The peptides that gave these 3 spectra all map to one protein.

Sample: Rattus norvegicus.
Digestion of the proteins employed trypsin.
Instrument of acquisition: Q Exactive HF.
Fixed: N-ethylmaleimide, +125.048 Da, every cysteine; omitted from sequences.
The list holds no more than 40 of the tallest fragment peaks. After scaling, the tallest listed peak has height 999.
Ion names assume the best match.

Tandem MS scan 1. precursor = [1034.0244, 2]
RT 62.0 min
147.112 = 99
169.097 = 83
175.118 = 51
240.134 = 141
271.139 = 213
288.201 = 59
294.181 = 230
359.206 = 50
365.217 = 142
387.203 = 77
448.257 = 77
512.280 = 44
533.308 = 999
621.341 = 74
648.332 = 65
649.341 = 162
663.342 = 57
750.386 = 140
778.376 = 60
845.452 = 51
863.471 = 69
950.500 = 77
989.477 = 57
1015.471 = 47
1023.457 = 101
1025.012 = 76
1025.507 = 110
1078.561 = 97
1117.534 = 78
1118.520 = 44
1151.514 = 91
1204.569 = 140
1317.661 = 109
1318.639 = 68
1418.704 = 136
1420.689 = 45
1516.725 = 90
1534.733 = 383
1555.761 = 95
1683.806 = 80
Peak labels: {"y(5)": 533.31, "b(15)": 1534.73, "y(2)": 294.18, "b(3)": 271.14, "b(7)": 649.34, "y(3)": 365.22, "int(PAA)": 240.13, "y(11)": 1204.57, "b(8)": 750.39, "y(13)": 1418.70, "p-NH3 2+": 1025.51, "y(12)": 1317.66, "y(1)": 147.11, "b(12)": 1078.56, "y(14)": 1555.76, "b(15)-H2O": 1516.73, "int(PA)": 169.10, "y(16)": 1683.81, "y(10)": 1117.53, "b(10)": 950.50, "int(PAAF)": 387.20, "p-H2O 2+": 1025.01, "a(7)": 621.34, "b(9)": 863.47, "y(6)": 648.33, "y(14) 2+": 778.38, "y(8)": 989.48, "b(9)-H2O": 845.45, "b(6)": 512.28}
Proposed sequence: AAQIGAHTLSGACLDPAAFK, probability 99%

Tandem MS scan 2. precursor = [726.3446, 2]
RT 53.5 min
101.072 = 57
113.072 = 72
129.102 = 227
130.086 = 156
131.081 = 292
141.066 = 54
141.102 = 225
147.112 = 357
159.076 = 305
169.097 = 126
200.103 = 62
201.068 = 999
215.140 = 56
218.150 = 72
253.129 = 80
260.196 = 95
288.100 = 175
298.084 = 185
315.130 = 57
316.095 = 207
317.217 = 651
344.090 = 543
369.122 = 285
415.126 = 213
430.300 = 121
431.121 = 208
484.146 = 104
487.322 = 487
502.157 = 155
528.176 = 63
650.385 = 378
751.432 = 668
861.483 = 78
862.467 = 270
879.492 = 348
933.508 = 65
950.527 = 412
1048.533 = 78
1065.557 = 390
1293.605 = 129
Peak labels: {"y(7)": 751.43, "y(3)": 317.22, "int(CD)": 344.09, "y(5)": 487.32, "y(9)": 950.53, "y(10)": 1065.56, "y(6)": 650.39, "y(1)": 147.11, "y(8)": 879.49, "b(2)": 159.08, "a(2)": 131.08, "b(3)-H2O": 369.12, "y(8)-NH3": 862.47, "y(1)-H2O": 129.10, "int(CDA)": 415.13, "int(SCD)": 431.12, "int(SC)": 316.10, "int(SC-H2O)": 298.08, "int(SC-CO)": 288.10, "y(1)-NH3": 130.09, "b(4)": 502.16, "y(11)": 1293.61, "y(4)": 430.30, "b(4)-H2O": 484.15, "y(2)": 260.20, "y(8)-H2O": 861.48, "y(10)-NH3": 1048.53, "y(9)-NH3": 933.51, "int(AQ)": 200.10, "int(DAQ)": 315.13, "immonium Q": 101.07, "b(2)-H2O": 141.07}
Proposed sequence: ASCDAQTYGIGLK, probability 99%

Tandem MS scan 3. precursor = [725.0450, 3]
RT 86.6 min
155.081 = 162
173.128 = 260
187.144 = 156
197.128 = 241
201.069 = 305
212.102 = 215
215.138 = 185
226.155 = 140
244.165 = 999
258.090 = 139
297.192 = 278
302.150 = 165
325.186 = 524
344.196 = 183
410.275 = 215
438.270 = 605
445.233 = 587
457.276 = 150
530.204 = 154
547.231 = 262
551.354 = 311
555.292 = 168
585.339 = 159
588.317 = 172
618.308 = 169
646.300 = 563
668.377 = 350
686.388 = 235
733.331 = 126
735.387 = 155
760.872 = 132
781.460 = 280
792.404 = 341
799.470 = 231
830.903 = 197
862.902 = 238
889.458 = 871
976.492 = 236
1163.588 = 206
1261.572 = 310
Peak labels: {"y(2)": 244.17, "y(8)": 889.46, "int(PGGLL)": 438.27, "y(8) 2+": 445.23, "int(PGFMNV)": 646.30, "int(PGGL)": 325.19, "b(7)-H2O": 668.38, "y(7)": 792.40, "int(PGGLLI)": 551.35, "y(11)": 1261.57, "b(8)-H2O": 781.46, "int(PGFMN)": 547.23, "b(2)-H2O": 197.13, "y(9)": 976.49, "b(7)": 686.39, "b(8)": 799.47, "int(PGG)": 212.10, "b(2)": 215.14, "b(3)-H2O": 344.20, "y(5)": 588.32, "b(6)-H2O": 555.29, "int(FPG)": 302.15, "int(PG)": 155.08, "a(2)": 187.14, "y(6)": 735.39, "y(4)": 457.28, "y(2)-H2O": 226.16}
Proposed sequence: LTFPGGLLIGCSPGFMNVPK, probability 99%

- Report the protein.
  Electron transfer flavoprotein-ubiquinone oxidoreductase, mitochondrial (Etfdh, Q6UPE1).

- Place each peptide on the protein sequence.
  AAQIGAHTLSGACLDPAAFK (105-124), ASCDAQTYGIGLK (263-275), LTFPGGLLIGCSPGFMNVPK (376-395).

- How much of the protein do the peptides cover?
  Residues covered: 53; residues in the protein: 616; coverage: 9%.